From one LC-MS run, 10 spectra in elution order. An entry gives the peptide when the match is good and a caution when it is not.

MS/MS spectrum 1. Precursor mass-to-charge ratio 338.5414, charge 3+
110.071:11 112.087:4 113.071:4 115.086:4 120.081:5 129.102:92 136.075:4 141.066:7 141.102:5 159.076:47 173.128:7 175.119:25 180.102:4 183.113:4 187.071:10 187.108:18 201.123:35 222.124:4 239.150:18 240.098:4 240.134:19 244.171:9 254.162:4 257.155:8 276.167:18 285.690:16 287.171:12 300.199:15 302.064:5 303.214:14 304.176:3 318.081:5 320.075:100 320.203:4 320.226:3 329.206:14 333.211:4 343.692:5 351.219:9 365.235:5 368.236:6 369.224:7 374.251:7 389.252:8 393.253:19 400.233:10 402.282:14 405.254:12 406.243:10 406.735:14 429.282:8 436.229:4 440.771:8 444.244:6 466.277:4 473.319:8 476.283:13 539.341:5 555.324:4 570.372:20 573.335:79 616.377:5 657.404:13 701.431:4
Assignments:
y1 175.119
y5 570.372
y5++ 285.690
y6 657.404
y6++ 329.206
y7++ 393.253
b4 444.244
y6-H2O++ 320.203
a2 201.123
imm. R-NH3 112.087
Proposed sequence: VEKSKIPGR
Reliability: 75%

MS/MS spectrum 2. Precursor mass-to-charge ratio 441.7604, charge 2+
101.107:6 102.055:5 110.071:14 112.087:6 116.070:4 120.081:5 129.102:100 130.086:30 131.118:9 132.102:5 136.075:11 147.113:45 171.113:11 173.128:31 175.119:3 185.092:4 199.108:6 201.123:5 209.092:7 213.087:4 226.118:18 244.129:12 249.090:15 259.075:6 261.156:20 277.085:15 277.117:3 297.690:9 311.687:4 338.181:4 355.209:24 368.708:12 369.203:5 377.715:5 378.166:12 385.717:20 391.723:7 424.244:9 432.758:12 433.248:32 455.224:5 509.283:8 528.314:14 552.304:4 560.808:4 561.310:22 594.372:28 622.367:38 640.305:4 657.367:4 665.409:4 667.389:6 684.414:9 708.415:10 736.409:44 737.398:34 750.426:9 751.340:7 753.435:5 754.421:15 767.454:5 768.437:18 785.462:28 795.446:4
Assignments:
y1 147.113
y2 261.156
y5 528.314
y6 684.414
y7 785.462
b2 199.108
b3 355.209
b5 509.283
b6 622.367
b6++ 311.687
b7 736.409
b7++ 368.708
y1-H2O 129.102
y1-NH3 130.086
y2-NH3 244.129
y6-NH3 667.389
y7-H2O 767.454
y7-NH3 768.437
b3-NH3 338.181
a2 171.113
a6 594.372
a7 708.415
prec-H2O++ 432.758
prec-NH3++ 433.248
imm. K 101.107
imm. R-NH3 112.087
Proposed sequence: PTRPGLNK
Reliability: 95%

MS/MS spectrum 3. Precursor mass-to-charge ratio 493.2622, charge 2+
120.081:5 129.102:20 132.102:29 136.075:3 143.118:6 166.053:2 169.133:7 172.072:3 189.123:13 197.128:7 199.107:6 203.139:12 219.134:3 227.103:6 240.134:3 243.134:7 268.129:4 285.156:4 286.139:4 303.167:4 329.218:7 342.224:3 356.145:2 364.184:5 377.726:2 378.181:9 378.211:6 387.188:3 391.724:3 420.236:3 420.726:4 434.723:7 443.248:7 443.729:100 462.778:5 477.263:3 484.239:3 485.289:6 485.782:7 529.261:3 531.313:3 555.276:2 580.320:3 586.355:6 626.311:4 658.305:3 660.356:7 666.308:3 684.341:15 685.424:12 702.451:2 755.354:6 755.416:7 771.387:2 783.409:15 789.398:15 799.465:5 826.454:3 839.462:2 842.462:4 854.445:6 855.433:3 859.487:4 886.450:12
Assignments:
y1 132.102
y5 531.313
y6 660.356
y7 789.398
y8 886.450
y8++ 443.729
b2 197.128
y2-H2O 243.134
y7-H2O 771.387
y8-H2O++ 434.723
a2 169.133
internal-PE-CO 199.107
internal-PE 227.103
internal-PEE 356.145
internal-EEK 387.188
internal-PEEK 484.239
internal-PEEKA 555.276
internal-PEEKAA 626.311
Proposed sequence: VPEEKAAEL
Reliability: 95%

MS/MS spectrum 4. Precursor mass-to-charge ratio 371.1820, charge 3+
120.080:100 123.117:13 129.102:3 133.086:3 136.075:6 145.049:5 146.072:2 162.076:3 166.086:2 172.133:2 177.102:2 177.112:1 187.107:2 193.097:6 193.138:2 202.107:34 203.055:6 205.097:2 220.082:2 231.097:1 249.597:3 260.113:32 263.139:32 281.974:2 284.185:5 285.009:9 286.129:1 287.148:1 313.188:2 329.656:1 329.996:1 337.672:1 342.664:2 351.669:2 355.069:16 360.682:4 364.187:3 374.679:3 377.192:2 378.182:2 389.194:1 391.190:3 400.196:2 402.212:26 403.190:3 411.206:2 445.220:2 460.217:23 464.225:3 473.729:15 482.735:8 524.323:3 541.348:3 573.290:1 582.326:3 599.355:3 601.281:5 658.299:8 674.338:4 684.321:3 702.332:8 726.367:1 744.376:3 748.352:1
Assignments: no ion series assigned
Proposed sequence: none found

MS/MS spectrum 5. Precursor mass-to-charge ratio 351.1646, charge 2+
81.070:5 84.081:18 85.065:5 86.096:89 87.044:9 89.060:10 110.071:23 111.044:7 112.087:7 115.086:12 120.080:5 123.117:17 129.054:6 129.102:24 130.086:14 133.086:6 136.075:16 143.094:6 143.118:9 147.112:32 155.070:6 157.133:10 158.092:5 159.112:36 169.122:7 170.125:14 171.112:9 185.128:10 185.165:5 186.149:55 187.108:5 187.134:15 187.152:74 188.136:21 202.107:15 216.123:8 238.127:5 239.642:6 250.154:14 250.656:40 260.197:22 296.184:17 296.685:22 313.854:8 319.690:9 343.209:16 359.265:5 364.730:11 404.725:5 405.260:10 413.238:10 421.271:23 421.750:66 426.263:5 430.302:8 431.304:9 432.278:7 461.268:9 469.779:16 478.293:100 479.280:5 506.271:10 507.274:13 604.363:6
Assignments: no ion series assigned
Proposed sequence: no reliable match

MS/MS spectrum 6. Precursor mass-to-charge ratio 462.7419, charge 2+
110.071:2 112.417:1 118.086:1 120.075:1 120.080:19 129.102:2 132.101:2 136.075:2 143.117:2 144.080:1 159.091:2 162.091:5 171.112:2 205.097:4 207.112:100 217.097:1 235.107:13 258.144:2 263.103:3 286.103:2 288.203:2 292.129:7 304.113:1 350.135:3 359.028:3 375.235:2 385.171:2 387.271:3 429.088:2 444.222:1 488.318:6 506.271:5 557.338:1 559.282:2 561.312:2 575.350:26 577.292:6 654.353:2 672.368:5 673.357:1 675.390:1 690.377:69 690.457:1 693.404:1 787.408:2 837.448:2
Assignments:
y1 132.101
y2 288.203
y3 387.271
y4 488.318
y5 575.350
y6 690.377
y7 837.448
b2 235.107
b3 350.135
y5-H2O 557.338
y6-H2O 672.368
y6-NH3 673.357
b2-H2O 217.097
a2 207.112
internal-FD 263.103
internal-DST-H2O 286.103
internal-DST 304.113
imm. F 120.080
Proposed sequence: SFDSTVRL
Reliability: 99%

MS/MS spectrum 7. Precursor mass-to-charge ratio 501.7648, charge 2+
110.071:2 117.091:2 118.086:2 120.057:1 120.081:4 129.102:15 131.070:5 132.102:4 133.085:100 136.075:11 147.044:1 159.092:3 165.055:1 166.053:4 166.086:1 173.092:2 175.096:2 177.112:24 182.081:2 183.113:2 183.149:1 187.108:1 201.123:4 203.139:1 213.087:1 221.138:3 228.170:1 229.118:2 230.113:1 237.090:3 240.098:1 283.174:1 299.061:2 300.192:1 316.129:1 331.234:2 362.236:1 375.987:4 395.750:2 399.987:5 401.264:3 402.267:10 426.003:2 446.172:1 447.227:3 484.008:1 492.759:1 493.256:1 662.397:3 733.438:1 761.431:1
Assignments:
y1 132.102
y2 203.139
y3 331.234
b2-H2O 240.098
a2 230.113
prec-H2O++ 492.759
prec-NH3++ 493.256
imm. W 159.092
Proposed sequence: QEWEVKAL
Reliability: 15%
Lower-ranked matches: SLVTVSWGGP (5%)
Another sequence also explains some of the peaks.

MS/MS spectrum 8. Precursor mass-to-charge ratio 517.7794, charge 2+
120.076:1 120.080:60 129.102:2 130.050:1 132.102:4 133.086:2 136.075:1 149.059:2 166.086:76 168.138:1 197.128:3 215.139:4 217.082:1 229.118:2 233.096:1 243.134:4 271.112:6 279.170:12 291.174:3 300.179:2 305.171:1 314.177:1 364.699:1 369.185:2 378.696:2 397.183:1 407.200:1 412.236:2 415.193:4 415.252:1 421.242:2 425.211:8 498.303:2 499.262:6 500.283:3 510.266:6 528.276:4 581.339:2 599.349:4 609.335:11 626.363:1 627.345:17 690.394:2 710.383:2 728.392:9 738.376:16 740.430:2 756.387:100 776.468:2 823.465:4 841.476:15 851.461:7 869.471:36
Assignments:
y1 166.086
y2 279.170
y6 776.468
b3 415.193
b4 528.276
b5 627.345
b5++ 314.177
b6 756.387
b6++ 378.696
b7 869.471
b3-H2O 397.183
b4-H2O 510.266
b5-H2O 609.335
b5-H2O++ 305.171
b6-H2O 738.376
b7-H2O 851.461
a4 500.283
a5 599.349
a6 728.392
a7 841.476
internal-EL-CO 215.139
internal-VE 229.118
internal-EL 243.134
internal-ERIV 498.303
imm. F 120.080
Proposed sequence: EERIVELF
Reliability: 90%

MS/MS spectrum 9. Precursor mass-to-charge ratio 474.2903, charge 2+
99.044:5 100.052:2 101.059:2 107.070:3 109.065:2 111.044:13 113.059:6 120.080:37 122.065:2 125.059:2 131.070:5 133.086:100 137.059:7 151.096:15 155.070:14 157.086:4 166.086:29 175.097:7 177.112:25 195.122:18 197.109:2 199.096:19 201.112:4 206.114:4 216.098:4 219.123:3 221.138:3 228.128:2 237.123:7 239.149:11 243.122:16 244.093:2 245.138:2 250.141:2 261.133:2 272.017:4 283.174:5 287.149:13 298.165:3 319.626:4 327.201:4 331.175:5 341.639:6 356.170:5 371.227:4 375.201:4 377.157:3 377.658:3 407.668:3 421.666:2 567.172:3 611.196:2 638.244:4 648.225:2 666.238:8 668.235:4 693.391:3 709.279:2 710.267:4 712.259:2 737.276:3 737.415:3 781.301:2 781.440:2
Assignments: no ion series assigned
Proposed sequence: no reliable match

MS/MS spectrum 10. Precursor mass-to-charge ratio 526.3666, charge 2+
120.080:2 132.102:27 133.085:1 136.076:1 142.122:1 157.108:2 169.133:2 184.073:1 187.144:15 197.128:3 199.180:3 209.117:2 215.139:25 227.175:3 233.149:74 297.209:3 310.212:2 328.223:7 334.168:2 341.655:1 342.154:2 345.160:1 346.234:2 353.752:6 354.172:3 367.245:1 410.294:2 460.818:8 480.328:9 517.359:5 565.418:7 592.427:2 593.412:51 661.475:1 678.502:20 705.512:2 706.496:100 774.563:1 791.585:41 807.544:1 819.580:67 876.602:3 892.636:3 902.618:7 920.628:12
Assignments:
y1 132.102
y2 233.149
y3 346.234
b3 367.245
b4 480.328
b5 593.412
b5++ 297.209
b6 706.496
b6++ 353.752
b7 819.580
b7++ 410.294
b8 920.628
b8++ 460.818
y2-H2O 215.139
y3-H2O 328.223
b8-H2O 902.618
a5 565.418
a6 678.502
a7 791.585
a8 892.636
prec-H2O++ 517.359
internal-IL-CO 199.180
internal-IL 227.175
Proposed sequence: RPILIIITL
Reliability: 95%

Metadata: Material from Homo sapiens was analysed. The sample: strain: LP-1; material: cell line MHC class I immunopeptides; extract: sequential acetonitrile elution (mix). The samples were not digested with a protease. Mass spectrometer: Q Exactive. Fragmentation method: HCD.